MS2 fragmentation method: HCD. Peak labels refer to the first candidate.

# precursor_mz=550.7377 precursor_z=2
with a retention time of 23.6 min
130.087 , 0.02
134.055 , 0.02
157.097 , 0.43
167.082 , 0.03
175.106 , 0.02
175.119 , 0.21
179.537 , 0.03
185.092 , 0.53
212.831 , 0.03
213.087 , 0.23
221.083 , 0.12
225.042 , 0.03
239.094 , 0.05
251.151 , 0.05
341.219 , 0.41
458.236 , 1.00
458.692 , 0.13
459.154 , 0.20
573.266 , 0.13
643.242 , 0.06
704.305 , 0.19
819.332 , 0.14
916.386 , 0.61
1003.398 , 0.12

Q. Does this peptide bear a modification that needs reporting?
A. No, none.

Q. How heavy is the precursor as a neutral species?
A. M = (m/z − 1.00728) × 2 = 1099.461 Da.

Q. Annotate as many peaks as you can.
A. {"y1": 175.119, "y4": 458.236, "y5": 573.266, "y6": 704.305, "y7": 819.332, "y8": 916.386, "y8(2+)": 458.692, "b2": 185.092, "b6": 643.242, "b2-H2O": 167.082, "a2": 157.097, "internal-PD": 213.087, "internal-PDMD": 459.154}

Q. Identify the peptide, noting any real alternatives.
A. PSPDMDPADR (0.99)

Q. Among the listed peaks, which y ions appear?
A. y1, y4, y5, y6, y7 and y8.